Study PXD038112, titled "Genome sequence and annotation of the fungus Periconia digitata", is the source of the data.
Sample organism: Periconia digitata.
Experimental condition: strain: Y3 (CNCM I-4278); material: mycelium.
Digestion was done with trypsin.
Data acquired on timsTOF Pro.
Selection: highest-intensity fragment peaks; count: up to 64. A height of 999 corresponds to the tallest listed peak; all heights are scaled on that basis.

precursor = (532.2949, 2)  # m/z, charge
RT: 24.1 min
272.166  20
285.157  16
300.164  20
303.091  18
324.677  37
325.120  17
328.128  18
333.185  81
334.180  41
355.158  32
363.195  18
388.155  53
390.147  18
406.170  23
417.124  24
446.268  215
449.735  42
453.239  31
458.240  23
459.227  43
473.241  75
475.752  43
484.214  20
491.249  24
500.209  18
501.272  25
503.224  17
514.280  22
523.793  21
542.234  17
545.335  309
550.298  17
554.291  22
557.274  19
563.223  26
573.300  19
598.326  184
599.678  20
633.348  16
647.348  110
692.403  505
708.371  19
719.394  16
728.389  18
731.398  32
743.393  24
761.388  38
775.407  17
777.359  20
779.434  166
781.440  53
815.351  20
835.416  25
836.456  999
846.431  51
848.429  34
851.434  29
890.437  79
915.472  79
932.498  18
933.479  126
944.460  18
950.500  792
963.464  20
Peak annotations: y3 (333.185), y4 (446.268), y5 (545.335), y6 (692.403), y7 (779.434), y8 (836.456), y9 (950.500), y9^2 (475.752), b7 (731.398), y9-NH3 (933.479), b4-NH3 (355.158), internal-NGSF (406.170)
Sequence: INGSFVLSAR [near certain, 99%]
Chemical formula: C47H78N14O14
Precursor mass error: -6.5 ppm
Matched intensity: 66%
Bonds covered: 7 of 9
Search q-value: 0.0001
Taxon: Periconia digitata
Neutral mass: 1062.575 Da